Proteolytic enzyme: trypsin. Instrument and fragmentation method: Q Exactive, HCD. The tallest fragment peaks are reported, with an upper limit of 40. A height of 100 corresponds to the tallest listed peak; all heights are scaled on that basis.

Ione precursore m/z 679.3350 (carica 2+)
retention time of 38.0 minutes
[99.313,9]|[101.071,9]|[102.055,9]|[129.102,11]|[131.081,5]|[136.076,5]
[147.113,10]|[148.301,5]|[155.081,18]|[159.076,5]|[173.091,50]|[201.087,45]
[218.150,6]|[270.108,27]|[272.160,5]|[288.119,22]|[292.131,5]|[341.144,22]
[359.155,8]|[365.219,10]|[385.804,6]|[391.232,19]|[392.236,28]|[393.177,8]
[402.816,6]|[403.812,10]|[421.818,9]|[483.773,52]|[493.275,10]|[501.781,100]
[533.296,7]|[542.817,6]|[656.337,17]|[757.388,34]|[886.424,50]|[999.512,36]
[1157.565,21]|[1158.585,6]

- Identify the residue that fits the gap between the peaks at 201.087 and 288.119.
  It works out to 87.032, which fits serine (S) (residue mass 87.032).

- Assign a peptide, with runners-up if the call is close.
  {"AESALETYQFAK": "confident"}

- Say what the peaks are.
  101.07 -> Q immonium, 102.06 -> E immonium, 129.10 -> y1-H2O, 131.08 -> internal-SA-CO, 136.08 -> Y immonium, 147.11 -> y1, 159.08 -> internal-SA, 173.09 -> a2, 201.09 -> b2, 218.15 -> y2, 270.11 -> b3-H2O, 272.16 -> internal-SAL, 288.12 -> b3, 292.13 -> internal-YQ, 341.14 -> b4-H2O, 359.16 -> b4, 365.22 -> y3, 393.18 -> internal-TYQ, 493.28 -> y4, 656.34 -> y5, 757.39 -> y6, 886.42 -> y7, 999.51 -> y8

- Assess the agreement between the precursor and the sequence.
  The m/z should be 679.3353 in theory, so the error is -0.5 ppm.